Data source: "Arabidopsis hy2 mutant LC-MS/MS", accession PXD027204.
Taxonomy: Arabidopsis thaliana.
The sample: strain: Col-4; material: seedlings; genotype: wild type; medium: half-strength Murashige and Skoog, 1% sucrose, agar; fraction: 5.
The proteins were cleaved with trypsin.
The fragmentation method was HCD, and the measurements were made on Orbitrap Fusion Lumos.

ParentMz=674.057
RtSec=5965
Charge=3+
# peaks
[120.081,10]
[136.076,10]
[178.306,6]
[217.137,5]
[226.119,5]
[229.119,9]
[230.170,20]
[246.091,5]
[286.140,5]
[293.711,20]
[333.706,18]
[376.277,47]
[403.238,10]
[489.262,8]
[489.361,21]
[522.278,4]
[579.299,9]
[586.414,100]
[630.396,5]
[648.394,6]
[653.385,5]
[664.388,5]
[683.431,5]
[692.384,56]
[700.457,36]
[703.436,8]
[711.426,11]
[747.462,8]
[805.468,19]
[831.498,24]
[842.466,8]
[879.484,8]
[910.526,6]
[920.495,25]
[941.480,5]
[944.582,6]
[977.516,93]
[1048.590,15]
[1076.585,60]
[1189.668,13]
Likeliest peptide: [+229.1629]-EYGLIDGVIMNPLK[+229.1629] (high, 99%)
Modified residues: a TMT 6/10/11-plex tag on the N-terminus and a TMT 6/10/11-plex tag on K14; Elemental formula: C87[13C]8H156N18[15N]2O25S; Monoisotopic mass: 2019.1480 Da; Intensity explained: 82%; Backbone bonds with an ion: 12 of 13; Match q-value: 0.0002; Precursor neutral mass: 2019.149 Da
Peak labels:
m/z 136.076: Imm-Y
m/z 229.119: internal ID
m/z 230.170: tag ion
m/z 246.091: internal MN
m/z 286.140: internal IDG
m/z 293.711: y3 2+
m/z 376.277: y1
m/z 489.361: y2
m/z 522.278: b2
m/z 579.299: b3
m/z 586.414: y3
m/z 664.388: a4
m/z 683.431: y4-NH3
m/z 692.384: b4
m/z 700.457: y4
m/z 805.468: b5
m/z 831.498: y5
m/z 920.495: b6
m/z 944.582: y6
m/z 977.516: b7
m/z 1048.590: a8
m/z 1076.585: b8
m/z 1189.668: b9